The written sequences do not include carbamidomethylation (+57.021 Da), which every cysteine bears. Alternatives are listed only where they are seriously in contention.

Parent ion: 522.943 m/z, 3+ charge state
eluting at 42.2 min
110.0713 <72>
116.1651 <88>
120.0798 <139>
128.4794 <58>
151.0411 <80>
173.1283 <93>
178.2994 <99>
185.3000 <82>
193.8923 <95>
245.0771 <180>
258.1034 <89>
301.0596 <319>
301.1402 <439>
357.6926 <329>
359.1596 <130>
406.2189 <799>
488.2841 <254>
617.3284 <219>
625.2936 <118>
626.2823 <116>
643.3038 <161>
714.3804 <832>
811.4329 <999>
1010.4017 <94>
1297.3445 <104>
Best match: TQELNGIPPEAIER, probability 0.90
Modified residues: none
Elemental formula: C67H111N19O24
Backbone bonds with an ion: 6 of 13
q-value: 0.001
Protein's organism: Oryza sativa
Measured neutral mass: 1565.807 Da
Order not fixed by the main ion series: T1-E3, L4-G6, A11-R14
Peak labels:
* 488.2841 = y4
* 617.3284 = y5
* 714.3804 = y6
* 357.6926 = y6^2
* 811.4329 = y7
* 406.2189 = y7^2
* 359.1596 = b3
* 643.3038 = b6
* 625.2936 = b6-H2O
* 626.2823 = b6-NH3

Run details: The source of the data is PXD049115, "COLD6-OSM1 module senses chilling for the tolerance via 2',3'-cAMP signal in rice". This one is from Oryza sativa. Experimental condition: material: seedling; genotype: COLD6ind-GFP transgenic; treatment: chilling 4 °C; time: 1 h chilling, three-leaf stage; extract: anti-GFP co-immunoprecipitation. The digest was prepared with trypsin. Peptides were fragmented with HCD and the spectra were recorded on Orbitrap Fusion Lumos.